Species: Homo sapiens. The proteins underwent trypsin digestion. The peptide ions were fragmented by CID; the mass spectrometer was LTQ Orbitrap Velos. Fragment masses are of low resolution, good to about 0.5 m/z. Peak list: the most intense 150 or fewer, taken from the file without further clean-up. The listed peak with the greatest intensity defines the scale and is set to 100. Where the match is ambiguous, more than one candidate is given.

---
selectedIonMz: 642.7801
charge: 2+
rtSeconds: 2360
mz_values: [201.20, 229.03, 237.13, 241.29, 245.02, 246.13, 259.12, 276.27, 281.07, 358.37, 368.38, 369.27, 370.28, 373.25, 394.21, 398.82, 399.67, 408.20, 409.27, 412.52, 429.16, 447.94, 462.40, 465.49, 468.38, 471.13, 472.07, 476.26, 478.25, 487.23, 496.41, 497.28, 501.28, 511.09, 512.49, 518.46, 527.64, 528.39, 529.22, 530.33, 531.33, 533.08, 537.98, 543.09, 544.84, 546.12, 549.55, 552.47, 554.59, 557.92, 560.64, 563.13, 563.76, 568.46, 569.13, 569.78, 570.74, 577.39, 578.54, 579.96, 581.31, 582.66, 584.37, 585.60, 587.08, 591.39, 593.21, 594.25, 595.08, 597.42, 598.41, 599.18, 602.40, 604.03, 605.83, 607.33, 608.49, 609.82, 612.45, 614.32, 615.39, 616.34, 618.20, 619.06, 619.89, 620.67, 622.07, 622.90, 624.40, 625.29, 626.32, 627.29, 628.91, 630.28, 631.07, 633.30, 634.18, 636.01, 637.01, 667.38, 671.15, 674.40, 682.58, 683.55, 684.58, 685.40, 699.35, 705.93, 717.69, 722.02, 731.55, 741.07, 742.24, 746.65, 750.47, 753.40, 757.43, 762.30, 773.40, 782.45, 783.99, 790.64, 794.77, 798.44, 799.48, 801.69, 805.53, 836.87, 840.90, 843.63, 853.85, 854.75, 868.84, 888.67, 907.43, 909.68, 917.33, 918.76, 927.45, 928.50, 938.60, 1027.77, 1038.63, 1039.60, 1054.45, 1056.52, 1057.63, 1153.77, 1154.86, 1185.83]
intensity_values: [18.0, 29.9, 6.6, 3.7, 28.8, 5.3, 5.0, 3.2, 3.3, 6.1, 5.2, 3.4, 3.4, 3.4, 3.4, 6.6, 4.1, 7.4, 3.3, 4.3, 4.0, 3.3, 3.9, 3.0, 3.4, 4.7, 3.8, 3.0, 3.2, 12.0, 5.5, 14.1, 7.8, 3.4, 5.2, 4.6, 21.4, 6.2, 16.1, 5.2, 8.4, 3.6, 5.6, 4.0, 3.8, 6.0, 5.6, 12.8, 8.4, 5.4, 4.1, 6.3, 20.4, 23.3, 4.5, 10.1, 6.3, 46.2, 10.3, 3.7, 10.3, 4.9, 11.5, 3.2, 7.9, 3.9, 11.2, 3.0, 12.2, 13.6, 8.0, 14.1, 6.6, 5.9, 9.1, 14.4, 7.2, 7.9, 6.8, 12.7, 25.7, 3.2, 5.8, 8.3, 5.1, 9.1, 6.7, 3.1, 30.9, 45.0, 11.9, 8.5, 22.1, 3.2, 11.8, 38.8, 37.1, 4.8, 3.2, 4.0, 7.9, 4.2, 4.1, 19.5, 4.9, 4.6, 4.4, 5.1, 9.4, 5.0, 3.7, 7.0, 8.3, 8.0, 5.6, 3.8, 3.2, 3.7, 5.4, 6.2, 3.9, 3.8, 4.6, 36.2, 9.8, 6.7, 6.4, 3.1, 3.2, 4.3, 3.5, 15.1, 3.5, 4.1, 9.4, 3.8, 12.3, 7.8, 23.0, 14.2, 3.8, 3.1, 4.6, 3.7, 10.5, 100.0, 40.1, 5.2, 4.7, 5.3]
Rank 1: VEEEDDAEHVL (99%)
Mods: none | Elemental formula: C53H81N13O24 | Theoretical neutral mass: 1283.5517 Da | Error: -4.7 ppm | Cleavages seen: 9 of 10 | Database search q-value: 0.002 | Species: Homo sapiens | Order taken from the database: V1-E2
Fragment assignments:
201.20  a2
229.03  b2
358.37  b3
368.38  y3
487.23  b4
497.28  y4
568.46  y5
577.39  b10++
584.37  b5-H2O or y10-H2O++
602.40  b5
633.30  precursor-H2O++
683.55  y6
684.58  y6 isotope
699.35  b6-H2O
798.44  y7
799.48  y7 isotope
917.33  b8
927.45  y8
928.50  y8 isotope
1054.45  b9
1056.52  y9
1057.63  y9 isotope